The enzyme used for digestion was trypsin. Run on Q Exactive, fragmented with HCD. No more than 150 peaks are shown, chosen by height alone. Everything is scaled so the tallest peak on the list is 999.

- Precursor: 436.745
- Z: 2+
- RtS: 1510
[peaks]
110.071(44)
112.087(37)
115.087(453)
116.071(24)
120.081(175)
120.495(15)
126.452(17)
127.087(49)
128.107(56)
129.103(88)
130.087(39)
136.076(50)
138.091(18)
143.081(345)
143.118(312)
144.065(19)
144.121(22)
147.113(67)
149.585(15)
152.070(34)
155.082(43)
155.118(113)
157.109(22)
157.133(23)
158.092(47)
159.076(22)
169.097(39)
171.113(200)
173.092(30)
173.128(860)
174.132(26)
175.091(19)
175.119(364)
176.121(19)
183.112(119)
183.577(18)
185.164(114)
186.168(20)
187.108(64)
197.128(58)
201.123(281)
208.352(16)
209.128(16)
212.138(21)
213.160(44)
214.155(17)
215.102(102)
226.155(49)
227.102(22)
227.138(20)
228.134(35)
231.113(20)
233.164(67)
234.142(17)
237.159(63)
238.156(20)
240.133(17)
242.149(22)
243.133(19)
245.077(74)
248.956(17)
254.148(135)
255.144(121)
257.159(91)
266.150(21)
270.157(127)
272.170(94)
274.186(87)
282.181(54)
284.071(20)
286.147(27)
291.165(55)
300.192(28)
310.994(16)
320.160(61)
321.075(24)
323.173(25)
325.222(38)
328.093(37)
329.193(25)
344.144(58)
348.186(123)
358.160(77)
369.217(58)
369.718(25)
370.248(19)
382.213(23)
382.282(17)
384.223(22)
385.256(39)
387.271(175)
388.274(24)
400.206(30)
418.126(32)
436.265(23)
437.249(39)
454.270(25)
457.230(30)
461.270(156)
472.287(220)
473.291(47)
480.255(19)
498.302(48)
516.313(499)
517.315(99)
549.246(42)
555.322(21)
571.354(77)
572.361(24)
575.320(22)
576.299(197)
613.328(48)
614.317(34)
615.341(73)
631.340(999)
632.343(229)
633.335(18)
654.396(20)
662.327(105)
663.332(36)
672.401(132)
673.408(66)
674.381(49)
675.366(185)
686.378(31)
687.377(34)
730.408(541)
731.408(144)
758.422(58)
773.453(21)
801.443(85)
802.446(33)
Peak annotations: 112.087: Imm-R-NH3 | 115.087: a2 | 143.081: b2 | 157.109: y1-H2O | 158.092: y1-NH3 | 175.119: y1 | 176.121: y1+i | 214.155: a3 | 242.149: b3 | 257.159: y2-NH3 | 274.186: y2 | 344.144: int. VDE | 358.160: int. DEL | 370.248: y3-NH3 | 387.271: y3 | 388.274: y3+i | 457.230: int. VDEL | 498.302: y4-H2O | 516.313: y4 | 517.315: y4+i | 613.328: y5-H2O | 614.317: y5-NH3 | 631.340: y5 | 632.343: y5+i | 730.408: y6 | 731.408: y6+i | 801.443: y7 | 802.446: y7+i
What it could be: {"AAVDELVR": "99%"}
Mods: none; Formula: C37H65N11O13; Monoisotopic mass: 871.4763 Da; Explained intensity: 41%; Neutral mass: 871.475 Da; Residues whose order the peaks leave open: none